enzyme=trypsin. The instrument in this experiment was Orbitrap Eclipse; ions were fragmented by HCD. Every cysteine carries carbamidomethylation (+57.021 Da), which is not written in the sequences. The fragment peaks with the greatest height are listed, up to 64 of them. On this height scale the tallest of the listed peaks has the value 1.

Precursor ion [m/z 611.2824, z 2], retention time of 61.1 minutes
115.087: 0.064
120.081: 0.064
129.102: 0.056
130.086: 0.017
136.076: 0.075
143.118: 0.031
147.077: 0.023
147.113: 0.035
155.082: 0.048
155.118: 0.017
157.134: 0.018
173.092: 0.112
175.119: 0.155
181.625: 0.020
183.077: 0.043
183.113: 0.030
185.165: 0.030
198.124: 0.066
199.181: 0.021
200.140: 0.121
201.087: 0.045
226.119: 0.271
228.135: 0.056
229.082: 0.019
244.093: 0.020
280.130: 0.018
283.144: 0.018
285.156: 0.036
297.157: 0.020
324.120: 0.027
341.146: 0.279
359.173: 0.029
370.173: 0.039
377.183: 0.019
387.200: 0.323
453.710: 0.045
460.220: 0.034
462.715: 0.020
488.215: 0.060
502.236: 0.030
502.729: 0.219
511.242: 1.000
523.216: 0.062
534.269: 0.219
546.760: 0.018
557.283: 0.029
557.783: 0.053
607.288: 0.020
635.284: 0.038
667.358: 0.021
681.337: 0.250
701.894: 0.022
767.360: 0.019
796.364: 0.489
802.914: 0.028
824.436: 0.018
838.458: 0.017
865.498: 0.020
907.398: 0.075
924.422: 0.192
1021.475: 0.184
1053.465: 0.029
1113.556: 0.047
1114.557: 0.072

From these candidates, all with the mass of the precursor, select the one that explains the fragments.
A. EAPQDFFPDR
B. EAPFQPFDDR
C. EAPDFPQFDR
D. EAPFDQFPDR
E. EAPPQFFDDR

It is A, EAPQDFFPDR. Ion types: b and y; matched: 11 for A, 7 for B, 7 for C, 9 for D and 7 for E.

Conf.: confident
Marked peaks: 120.081 = immonium F; 173.092 = a2; 175.119 = y1; 183.077 = b2-H2O; 198.124 = PQ-CO internal; 201.087 = b2; 226.119 = PQ internal; 244.093 = QD internal; 280.130 = b3-H2O; 297.157 = APQ internal; 341.146 = PQD internal; 370.173 = y3-NH3; 387.200 = y3; 453.710 = y7-H2O++; 462.715 = y7++; 488.215 = PQDF internal; 502.236 = y8-H2O++; 502.729 = y8-NH3++; 511.242 = y8++; 523.216 = b5-H2O; 534.269 = y4; 546.760 = y9++; 635.284 = PQDFF internal; 681.337 = y5; 796.364 = y6; 907.398 = y7-NH3; 924.422 = y7; 1021.475 = y8